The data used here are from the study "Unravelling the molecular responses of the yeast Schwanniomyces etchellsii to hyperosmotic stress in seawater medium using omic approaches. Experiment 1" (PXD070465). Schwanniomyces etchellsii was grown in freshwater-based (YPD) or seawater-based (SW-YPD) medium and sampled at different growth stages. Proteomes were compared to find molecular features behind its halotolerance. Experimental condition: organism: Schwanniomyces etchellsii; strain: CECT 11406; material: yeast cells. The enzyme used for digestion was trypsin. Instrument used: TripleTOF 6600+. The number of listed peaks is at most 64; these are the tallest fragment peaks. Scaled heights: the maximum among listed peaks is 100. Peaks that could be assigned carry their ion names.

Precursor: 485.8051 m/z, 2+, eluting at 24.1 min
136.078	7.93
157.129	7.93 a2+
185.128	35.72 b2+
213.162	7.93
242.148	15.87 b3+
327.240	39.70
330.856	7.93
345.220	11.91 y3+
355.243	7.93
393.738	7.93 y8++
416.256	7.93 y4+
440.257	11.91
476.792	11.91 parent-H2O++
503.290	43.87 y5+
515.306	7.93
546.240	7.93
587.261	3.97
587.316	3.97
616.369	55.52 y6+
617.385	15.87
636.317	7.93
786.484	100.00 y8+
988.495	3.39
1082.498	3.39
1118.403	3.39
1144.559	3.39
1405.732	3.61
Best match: ALGILSAGLR
Assignment confidence: firm, 99%
PTMs: none | Molecular formula: C43H79N13O12 | Calculated monoisotopic mass: 969.5971 Da | Explained intensity: 67% | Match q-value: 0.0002 | Measured neutral mass: 969.596 Da | Residues the ladder does not order: A1-L2, G8-R10